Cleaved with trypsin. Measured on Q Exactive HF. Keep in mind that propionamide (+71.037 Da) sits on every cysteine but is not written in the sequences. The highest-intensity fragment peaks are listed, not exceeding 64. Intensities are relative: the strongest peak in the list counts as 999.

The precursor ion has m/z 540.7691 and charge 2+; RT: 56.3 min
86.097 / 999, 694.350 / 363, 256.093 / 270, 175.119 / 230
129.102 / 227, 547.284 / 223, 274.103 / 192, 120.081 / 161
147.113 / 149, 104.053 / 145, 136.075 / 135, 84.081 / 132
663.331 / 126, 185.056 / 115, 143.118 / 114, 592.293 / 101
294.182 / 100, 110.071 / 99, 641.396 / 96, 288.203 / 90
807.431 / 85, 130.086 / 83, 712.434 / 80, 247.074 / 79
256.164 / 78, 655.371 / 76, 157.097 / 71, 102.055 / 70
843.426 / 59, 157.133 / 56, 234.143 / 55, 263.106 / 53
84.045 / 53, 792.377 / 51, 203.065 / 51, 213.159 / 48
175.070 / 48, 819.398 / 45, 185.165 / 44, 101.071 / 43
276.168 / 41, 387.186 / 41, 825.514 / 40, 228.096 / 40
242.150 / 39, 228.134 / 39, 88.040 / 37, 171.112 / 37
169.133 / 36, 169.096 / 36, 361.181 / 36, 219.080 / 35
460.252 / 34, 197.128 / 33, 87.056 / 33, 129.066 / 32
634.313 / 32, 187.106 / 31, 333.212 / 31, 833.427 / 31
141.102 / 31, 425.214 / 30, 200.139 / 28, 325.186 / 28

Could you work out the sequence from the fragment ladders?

A neutral mass of 1079.524 Da follows from the precursor at m/z 540.7691 with charge 2+.

y series, C-terminal residue first, counted from water plus a proton (19.018):
y1 175.119: +156.101 = R
y? 361.181: +186.062 = a gap that may be W, or A + D, or E + G (this step gives no order)
y? 460.252: +99.071 = V
y? 547.284: +87.032 = S
y? 694.350: +147.066 = F
y? 807.431: +113.081 = L/I
From the final y ion to the full peptide (MH+): 273.10 = a gap that may be C(+71.04) + V, or S + W (this step gives no order)

In the b series, reading runs from the N-terminus and begins at a proton (1.007):
b2 203.065: +202.058 = a gap that may be A + M, or D + S (this step gives no order)
b3 274.103: +71.038 = A
b4 387.186: +113.083 = L/I

Sequence with mass gaps: [202.058]ALFSV[186.062]R. I and L are not distinguished.

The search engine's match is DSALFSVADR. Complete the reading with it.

Gap 202.058 -> DS (202.059)
Gap 186.062 -> AD (186.064)
The whole peptide comes to 1079.525 Da, against 1079.524 measured.

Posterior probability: 0.99
Explained peaks: 86.097: imm L/I | 88.040: a1 | 120.081: imm F | 143.118: int(VA-CO) | 169.096: int(SV-H2O) | 171.112: int(VA) | 175.070: a2 | 175.119: y1 | 185.056: b2-H2O | 187.106: int(SV) | 203.065: b2 | 256.093: b3-H2O | 274.103: b3 | 361.181: y3 | 387.186: b4 | 460.252: y4 | 547.284: y5 | 694.350: y6 | 807.431: y7